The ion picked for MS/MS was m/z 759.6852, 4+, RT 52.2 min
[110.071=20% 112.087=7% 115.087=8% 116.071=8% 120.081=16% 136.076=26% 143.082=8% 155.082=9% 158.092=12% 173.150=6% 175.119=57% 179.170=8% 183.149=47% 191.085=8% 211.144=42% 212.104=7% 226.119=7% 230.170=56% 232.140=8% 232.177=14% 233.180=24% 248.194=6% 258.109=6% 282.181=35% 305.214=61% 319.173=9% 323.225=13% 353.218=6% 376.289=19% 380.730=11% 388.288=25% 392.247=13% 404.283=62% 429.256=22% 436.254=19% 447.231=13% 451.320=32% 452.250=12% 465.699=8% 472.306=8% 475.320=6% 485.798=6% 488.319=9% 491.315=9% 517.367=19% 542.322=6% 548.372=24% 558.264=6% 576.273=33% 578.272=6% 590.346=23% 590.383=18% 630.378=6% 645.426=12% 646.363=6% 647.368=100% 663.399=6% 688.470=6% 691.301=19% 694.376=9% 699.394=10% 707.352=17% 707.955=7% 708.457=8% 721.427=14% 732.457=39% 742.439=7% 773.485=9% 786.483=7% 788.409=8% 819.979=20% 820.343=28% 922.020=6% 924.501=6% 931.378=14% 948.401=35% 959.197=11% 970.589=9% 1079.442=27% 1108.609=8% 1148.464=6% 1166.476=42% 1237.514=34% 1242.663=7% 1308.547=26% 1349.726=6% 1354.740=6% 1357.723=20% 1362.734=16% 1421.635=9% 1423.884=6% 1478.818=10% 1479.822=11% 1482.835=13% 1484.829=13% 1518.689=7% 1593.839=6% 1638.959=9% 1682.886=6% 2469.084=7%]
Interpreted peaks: tag ion (305.214); y1 (175.119); y12^2 (819.979); imm. F (120.081); b1 (392.247); y1-NH3 (158.092); b7^2 (699.394); y4 (488.319); y12 (1638.959); y7 (786.483); imm. R-NH3 (112.087)
Putative peptide: (tmtpro)-SEEK(tmtpro)ISDSEGFK(tmtpro)ANLSLLR
Chance of being right: 90%
PTMs: a TMTpro tag on the N-terminus, a TMTpro tag on K4 and a TMTpro tag on K12 | Molecular formula: C115[13C]21H226N28[15N]6O42 | Calculated mass: 3034.7121 Da | Error: -0.1 ppm | Bond coverage: 5 of 18 | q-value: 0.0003 | Protein match: Splicing factor, proline- and glutamine-rich (SFPQ, P23246) | Organism: Homo sapiens | Neutral mass: 3034.712 Da

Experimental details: The biological source of the sample is Homo sapiens. The protease used was trypsin. Instrument: Orbitrap Exploris 480; fragmentation: HCD.